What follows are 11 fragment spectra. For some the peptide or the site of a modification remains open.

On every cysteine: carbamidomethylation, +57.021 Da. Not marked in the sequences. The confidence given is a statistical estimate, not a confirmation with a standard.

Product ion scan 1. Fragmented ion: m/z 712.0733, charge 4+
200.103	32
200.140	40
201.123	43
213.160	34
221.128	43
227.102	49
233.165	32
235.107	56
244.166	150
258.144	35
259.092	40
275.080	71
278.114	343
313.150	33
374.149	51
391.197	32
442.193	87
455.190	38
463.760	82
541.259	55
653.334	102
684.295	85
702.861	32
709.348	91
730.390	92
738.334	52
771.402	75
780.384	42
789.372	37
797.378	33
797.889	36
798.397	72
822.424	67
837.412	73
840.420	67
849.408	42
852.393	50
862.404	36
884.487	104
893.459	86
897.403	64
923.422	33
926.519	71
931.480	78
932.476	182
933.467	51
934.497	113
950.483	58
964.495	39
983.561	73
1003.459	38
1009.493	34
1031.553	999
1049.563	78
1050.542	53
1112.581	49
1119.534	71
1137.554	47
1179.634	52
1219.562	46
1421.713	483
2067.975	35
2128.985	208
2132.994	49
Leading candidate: FDPENNPDDSCTHHPGVPVFHDALK [toss-up]
Matched peaks:
| m/z | ion |
|---|---|
| 235.11 | a2 |
| 463.76 | y8²⁺ |
| 730.39 | y6 |
| 849.41 | y15-NH3²⁺ |
| 926.52 | y8 |
| 1179.63 | y11 |
| 2128.99 | y19 |

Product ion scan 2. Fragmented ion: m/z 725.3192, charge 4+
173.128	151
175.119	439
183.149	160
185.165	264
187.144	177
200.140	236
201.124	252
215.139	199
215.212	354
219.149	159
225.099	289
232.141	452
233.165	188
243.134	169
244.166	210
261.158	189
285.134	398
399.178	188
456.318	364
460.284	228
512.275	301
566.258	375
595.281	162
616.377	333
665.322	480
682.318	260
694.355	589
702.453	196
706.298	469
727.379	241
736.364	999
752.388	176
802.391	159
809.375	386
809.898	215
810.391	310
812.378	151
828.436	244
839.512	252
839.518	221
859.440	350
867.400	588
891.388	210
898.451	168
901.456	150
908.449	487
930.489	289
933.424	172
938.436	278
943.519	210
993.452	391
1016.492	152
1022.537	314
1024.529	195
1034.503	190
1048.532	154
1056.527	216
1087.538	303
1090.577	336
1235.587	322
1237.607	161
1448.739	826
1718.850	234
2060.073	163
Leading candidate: FHNIGDQTGFGEDHCQFVDSFLDGR [very likely]
Matched peaks:
| m/z | ion |
|---|---|
| 175.12 | y1 |
| 232.14 | y2 |
| 285.13 | b2 |
| 399.18 | b3 |
| 694.36 | y6 |
| 809.38 | y7 |
| 812.38 | b7 |
| 891.39 | y15²⁺ |
| 908.45 | y8 |

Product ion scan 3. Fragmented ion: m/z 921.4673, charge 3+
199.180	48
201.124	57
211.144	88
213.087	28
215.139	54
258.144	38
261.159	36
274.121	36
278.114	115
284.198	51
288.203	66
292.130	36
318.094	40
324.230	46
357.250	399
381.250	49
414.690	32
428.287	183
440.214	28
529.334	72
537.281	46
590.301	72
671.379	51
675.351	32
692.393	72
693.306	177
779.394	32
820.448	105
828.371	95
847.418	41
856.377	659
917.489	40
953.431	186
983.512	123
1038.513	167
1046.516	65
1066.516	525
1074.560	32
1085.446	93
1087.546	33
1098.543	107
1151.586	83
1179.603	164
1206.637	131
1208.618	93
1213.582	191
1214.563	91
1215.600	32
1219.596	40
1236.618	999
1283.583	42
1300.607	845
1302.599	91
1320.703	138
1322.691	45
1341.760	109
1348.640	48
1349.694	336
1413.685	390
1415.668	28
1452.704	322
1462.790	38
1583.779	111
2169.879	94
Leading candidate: RYMNQYPILGLLSDDYQYTAPIK [near certain]
Matched peaks:
| m/z | ion |
|---|---|
| 201.12 | int. LS |
| 211.14 | int. PI |
| 274.12 | b4-H2O²⁺ |
| 284.20 | int. ILG |
| 292.13 | int. QY |
| 318.09 | int. SDD |
| 324.23 | int. PIL |
| 357.25 | y3 |
| 381.25 | int. PILG |
| 428.29 | y4 |
| 529.33 | y5 |
| 590.30 | b9²⁺ |
| 675.35 | b11²⁺ |
| 692.39 | y6 |
| 693.31 | b5 |
| 820.45 | y7 |
| 856.38 | b6 |
| 953.43 | b7 |
| 983.51 | y8 |
| 1038.51 | a8 |
| 1066.52 | b8 |
| 1098.54 | y9 |
| 1179.60 | b9 |
| 1208.62 | a10 |
| 1213.58 | y10 |
| 1219.60 | b10-NH3 |
| 1236.62 | b10 |
| 1283.58 | y11-NH3 |
| 1300.61 | y11 |
| 1349.69 | b11 |
| 1413.69 | y12 |
| 1462.79 | b12 |
| 1583.78 | y14 |

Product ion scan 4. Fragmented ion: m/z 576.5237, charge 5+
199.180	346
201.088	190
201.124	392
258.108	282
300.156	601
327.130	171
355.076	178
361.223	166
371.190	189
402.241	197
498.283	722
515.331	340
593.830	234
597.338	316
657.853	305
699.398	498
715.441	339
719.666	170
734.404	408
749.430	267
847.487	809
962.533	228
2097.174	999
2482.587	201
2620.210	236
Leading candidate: DALAEGLLDLLRPAVQQLDLHVHSVR [very likely]
Matched peaks:
| m/z | ion |
|---|---|
| 201.09 | int. AE |
| 258.11 | int. AEG |
| 300.16 | b3 |
| 361.22 | y3 |
| 371.19 | b4 |
| 498.28 | y4 |
| 593.83 | y10-NH3²⁺ |
| 597.34 | y5 |
| 657.85 | y11-NH3²⁺ |
| 699.40 | y18³⁺ |
| 734.40 | y6 |
| 847.49 | y7 |
| 962.53 | y8 |

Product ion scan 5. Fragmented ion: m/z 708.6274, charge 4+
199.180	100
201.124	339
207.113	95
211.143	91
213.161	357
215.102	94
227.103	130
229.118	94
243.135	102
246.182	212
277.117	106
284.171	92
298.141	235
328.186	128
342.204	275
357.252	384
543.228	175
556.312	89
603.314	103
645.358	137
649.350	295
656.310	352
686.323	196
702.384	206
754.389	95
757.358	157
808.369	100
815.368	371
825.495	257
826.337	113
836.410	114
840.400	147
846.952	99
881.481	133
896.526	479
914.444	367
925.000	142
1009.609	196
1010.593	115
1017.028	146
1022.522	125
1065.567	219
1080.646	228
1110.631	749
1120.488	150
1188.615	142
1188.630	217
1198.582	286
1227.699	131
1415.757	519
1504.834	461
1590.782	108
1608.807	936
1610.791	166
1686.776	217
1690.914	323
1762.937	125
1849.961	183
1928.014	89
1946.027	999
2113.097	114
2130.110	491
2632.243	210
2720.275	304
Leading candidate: VLEVGGFPSPSAWGVTHPYVGSLHPLK [very likely]
Matched peaks:
| m/z | ion |
|---|---|
| 213.16 | b2 |
| 342.20 | b3 |
| 357.25 | y3 |
| 649.35 | y18³⁺ |
| 702.38 | b7 |
| 881.48 | y16²⁺ |
| 925.00 | y17²⁺ |
| 1017.03 | y19²⁺ |
| 1065.57 | y20²⁺ |
| 1110.63 | y10 |
| 1504.83 | y14 |
| 1690.91 | y15 |
| 1928.01 | y18-H2O |
| 1946.03 | y18 |
| 2113.10 | y20-NH3 |
| 2130.11 | y20 |

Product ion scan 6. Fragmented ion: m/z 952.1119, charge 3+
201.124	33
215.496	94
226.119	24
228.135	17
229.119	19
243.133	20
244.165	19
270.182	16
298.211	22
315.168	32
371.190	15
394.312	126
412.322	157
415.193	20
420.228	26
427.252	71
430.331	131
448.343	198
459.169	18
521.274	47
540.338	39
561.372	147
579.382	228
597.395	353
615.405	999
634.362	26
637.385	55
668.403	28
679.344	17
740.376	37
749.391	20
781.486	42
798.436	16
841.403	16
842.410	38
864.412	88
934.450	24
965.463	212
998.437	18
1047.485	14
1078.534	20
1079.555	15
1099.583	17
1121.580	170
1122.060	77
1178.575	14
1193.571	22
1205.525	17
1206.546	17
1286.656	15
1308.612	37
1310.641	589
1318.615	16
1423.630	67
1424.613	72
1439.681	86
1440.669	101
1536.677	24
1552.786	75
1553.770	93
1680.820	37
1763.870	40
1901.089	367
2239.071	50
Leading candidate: SLNLCGLECSALLDDDITDDITCLK [very likely]
Matched peaks:
| m/z | ion |
|---|---|
| 201.12 | b2 |
| 315.17 | b3 |
| 420.23 | y3 |
| 521.27 | y4 |
| 634.36 | y5 |
| 740.38 | b7-H2O |
| 749.39 | y6 |
| 864.41 | y7 |
| 965.46 | y8 |
| 1078.53 | y9 |
| 1193.57 | y10 |
| 1205.53 | b11 |
| 1308.61 | y11 |
| 1318.62 | b12 |
| 1423.63 | y12 |

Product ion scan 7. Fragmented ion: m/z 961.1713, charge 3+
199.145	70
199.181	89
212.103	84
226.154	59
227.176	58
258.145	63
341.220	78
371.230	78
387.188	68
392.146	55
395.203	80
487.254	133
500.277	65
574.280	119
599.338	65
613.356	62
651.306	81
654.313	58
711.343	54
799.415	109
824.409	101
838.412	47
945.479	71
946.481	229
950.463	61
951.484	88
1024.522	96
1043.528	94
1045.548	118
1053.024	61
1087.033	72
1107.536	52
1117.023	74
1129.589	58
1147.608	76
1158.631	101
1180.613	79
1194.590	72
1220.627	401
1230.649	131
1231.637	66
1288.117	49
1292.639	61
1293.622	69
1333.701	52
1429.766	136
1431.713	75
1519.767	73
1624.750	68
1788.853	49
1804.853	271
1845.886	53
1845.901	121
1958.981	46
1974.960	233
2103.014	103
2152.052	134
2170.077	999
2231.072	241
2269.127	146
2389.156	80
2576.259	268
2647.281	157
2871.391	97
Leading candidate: ILSAVEVPNIGGPDGELPVAELHSPNEK [very likely]
Matched peaks:
| m/z | ion |
|---|---|
| 199.18 | a2 |
| 212.10 | int. GGP |
| 227.18 | b2 |
| 258.15 | y2-H2O |
| 371.23 | int. LSAV |
| 387.19 | int. SAVE |
| 487.25 | y4 |
| 574.28 | y5 |
| 613.36 | b6 |
| 711.34 | y6 |
| 1024.52 | y9 |
| 1220.63 | y11 |
| 1230.65 | b13-NH3 |
| 1333.70 | y12 |
| 1519.77 | y14 |
| 1788.85 | y17 |
| 1845.90 | y18 |
| 1958.98 | y19 |
| 2152.05 | y21-H2O |
| 2170.08 | y21 |
| 2269.13 | y22 |

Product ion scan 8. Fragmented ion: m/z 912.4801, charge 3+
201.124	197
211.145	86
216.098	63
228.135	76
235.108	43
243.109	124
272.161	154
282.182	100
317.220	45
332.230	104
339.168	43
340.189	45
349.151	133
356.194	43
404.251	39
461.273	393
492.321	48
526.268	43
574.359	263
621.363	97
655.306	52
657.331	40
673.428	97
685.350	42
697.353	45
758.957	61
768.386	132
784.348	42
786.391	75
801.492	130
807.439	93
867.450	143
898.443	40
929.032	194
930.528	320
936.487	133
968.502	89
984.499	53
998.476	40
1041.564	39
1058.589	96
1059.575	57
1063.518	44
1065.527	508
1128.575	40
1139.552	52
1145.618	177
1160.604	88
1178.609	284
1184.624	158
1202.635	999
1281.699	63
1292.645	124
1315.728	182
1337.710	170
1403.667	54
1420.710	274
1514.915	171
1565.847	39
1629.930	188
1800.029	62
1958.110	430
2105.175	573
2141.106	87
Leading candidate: APLPLEWEEINQLGSQEQVIGSGLK [near certain]
Matched peaks:
| m/z | ion |
|---|---|
| 211.15 | int. PL |
| 216.10 | int. SQ |
| 228.14 | int. IN |
| 243.11 | int. NQ |
| 282.18 | b3 |
| 317.22 | y3 |
| 340.19 | int. PLE |
| 356.19 | int. INQ |
| 404.25 | y4 |
| 461.27 | y5 |
| 492.32 | b5 |
| 526.27 | int. PLEW |
| 574.36 | y6 |
| 621.36 | b6 |
| 655.31 | int. PLEWE |
| 673.43 | y7 |
| 784.35 | int. PLEWEE |
| 801.49 | y8 |
| 807.44 | b7 |
| 930.53 | y9 |
| 936.49 | b8 |
| 1041.56 | y10-NH3 |
| 1058.59 | y10 |
| 1065.53 | b9 |
| 1145.62 | y11 |
| 1160.60 | b10-H2O |
| 1178.61 | b10 |
| 1184.62 | y12-H2O |
| 1202.64 | y12 |
| 1292.65 | b11 |
| 1315.73 | y13 |
| 1420.71 | b12 |

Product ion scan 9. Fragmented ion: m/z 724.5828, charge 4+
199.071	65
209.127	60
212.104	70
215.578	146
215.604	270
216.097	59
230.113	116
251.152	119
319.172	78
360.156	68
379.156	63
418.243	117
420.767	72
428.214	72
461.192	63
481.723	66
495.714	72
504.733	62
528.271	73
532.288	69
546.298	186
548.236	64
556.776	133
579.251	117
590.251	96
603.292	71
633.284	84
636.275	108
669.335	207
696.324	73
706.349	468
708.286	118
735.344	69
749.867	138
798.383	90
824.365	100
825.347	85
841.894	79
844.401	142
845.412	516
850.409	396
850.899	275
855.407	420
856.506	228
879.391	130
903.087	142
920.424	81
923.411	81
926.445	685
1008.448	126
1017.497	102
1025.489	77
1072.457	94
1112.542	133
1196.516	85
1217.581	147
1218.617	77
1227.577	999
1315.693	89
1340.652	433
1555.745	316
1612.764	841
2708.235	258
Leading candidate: TSPAEHGGSVGSESGGSAIDSVAGEHNVSGR [near certain]
Matched peaks:
| m/z | ion |
|---|---|
| 216.10 | int. GSA |
| 319.17 | y3 |
| 360.16 | b8-H2O²⁺ |
| 418.24 | y4 |
| 428.21 | y8²⁺ |
| 481.72 | b11-H2O²⁺ |
| 532.29 | y5 |
| 556.78 | y11²⁺ |
| 633.28 | b14-H2O²⁺ |
| 669.34 | y6 |
| 706.35 | y14²⁺ |
| 749.87 | y15²⁺ |
| 798.38 | y7 |
| 824.37 | b9 |
| 841.89 | y18-NH3²⁺ |
| 850.41 | y18²⁺ |
| 855.41 | y8 |
| 903.09 | y29³⁺ |
| 923.41 | b10 |
| 926.45 | y9 |
| 1112.54 | y11 |
| 1196.52 | b13 |
| 1227.58 | y12 |
| 1340.65 | y13 |
| 1555.75 | y16 |
| 1612.76 | y17 |

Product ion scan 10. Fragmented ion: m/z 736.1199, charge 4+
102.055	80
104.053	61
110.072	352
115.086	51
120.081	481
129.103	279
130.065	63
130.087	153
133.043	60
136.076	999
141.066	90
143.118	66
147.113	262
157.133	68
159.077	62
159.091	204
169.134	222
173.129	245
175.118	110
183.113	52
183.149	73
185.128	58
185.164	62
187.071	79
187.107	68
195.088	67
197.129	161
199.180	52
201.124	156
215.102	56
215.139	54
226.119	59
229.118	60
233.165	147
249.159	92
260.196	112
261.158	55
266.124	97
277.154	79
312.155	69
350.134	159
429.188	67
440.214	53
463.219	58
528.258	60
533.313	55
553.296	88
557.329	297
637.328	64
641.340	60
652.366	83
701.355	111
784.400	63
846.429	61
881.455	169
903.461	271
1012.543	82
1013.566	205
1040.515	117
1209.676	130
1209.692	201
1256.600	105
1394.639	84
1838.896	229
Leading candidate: ADYLLVAGHYPVWSISEHGPTDCLLK [very likely]
Matched peaks:
| m/z | ion |
|---|---|
| 102.06 | imm(E) |
| 110.07 | imm(H) |
| 129.10 | y1-H2O |
| 130.09 | y1-NH3 |
| 133.04 | imm(C(cam)) |
| 136.08 | imm(Y) |
| 147.11 | y1 |
| 159.08 | a2 |
| 159.09 | imm(W) |
| 187.07 | b2 |
| 260.20 | y2 |
| 266.12 | int. AGH |
| 350.13 | b3 |
| 429.19 | int. AGHY |
| 463.22 | b4 |
| 533.31 | y4 |
| 641.34 | b12-H2O²⁺ |
| 846.43 | y7 |
| 903.46 | y8 |
| 1040.52 | y9 |
| 1256.60 | y11 |
| 1838.90 | y16 |

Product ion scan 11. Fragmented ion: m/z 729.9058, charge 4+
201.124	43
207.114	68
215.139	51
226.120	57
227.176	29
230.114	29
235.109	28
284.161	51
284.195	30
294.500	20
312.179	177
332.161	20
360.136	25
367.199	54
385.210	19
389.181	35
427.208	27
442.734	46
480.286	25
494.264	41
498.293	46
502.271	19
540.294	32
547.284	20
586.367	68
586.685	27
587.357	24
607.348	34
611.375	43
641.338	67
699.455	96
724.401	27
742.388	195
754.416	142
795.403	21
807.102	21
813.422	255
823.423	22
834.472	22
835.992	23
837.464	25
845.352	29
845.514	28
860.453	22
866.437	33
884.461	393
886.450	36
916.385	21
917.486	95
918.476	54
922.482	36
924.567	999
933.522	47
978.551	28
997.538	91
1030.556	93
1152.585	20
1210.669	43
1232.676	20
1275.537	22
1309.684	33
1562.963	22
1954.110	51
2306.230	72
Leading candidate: SPVTLLSSSIIVHIIQCAIAATTLDHR [near certain]
Matched peaks:
| m/z | ion |
|---|---|
| 284.16 | b3 |
| 312.18 | y2 |
| 360.14 | int. QCA |
| 367.20 | b4-H2O |
| 385.21 | b4 |
| 427.21 | y3 |
| 442.73 | y8²⁺ |
| 480.29 | b5-H2O |
| 498.29 | b5 |
| 540.29 | y4 |
| 611.38 | b6 |
| 641.34 | y5 |
| 742.39 | y6 |
| 795.40 | y7-H2O |
| 807.10 | y22³⁺ |
| 813.42 | y7 |
| 835.99 | b16-H2O²⁺ |
| 860.45 | y15²⁺ |
| 884.46 | y8 |
| 997.54 | y9 |
| 2306.23 | y21 |

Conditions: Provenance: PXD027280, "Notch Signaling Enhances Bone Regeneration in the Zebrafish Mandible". The analysed material came from Danio rerio. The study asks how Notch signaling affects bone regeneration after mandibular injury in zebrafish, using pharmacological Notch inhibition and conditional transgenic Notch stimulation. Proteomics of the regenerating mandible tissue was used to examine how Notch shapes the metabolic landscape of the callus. Proteins were digested with trypsin. MS instrument: Q Exactive HF. Fragment peaks have been charge-reduced to 1+ wherever their charge could be determined.